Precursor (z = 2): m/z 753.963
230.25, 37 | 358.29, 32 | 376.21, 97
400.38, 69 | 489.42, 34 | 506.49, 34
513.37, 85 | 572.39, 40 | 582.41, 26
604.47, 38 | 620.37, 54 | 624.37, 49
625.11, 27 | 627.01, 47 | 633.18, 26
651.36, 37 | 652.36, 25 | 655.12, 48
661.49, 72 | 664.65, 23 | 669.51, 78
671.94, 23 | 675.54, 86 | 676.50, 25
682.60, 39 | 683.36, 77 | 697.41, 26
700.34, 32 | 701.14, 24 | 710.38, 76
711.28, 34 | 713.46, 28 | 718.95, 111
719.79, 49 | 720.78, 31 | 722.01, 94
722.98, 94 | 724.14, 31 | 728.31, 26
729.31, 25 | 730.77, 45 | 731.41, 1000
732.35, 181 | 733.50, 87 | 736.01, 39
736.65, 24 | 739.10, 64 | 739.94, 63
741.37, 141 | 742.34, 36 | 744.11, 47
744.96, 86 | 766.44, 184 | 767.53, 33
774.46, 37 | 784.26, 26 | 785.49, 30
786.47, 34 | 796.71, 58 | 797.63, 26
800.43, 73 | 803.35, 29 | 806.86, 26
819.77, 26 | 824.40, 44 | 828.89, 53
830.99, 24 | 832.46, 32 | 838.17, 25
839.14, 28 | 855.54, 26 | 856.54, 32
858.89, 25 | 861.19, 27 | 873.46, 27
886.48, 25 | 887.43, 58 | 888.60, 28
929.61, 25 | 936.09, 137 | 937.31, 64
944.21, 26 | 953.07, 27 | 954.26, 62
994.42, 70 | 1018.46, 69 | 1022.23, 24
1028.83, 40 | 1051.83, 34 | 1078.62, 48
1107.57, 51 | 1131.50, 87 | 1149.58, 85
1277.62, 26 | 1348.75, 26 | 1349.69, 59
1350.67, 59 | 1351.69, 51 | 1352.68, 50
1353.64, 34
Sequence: [TMT6plex]-AVLC[Nethylmaleimide]PPPVK[TMT6plex] (prob. 90%)
Modified residues: a TMT 6/10/11-plex tag on the N-terminus, N-ethylmaleimide on C4 and a TMT 6/10/11-plex tag on K9
Molecular formula: C65[13C]8H121N13[15N]2O16S
Intensity explained: 17%
Bonds covered: 6 of 8
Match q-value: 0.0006
Measured neutral mass: 1505.911 Da
Interpreted peaks: {"y5": 766.44, "b4": 741.37, "y1": 376.21, "b8": 1131.50, "p-H2O++": 744.96, "b3": 513.37, "y4": 669.51, "y6": 994.42, "y7": 1107.57, "y3": 572.39, "b4 13C": 742.34, "y5 13C": 767.53}

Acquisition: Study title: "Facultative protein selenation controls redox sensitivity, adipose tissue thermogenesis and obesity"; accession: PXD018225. Sampled organism(s): Mus musculus. Proteins were digested with trypsin. Spectra were recorded on LTQ Orbitrap Velos using CID fragmentation. Expect fragment mass errors of up to 0.5 m/z.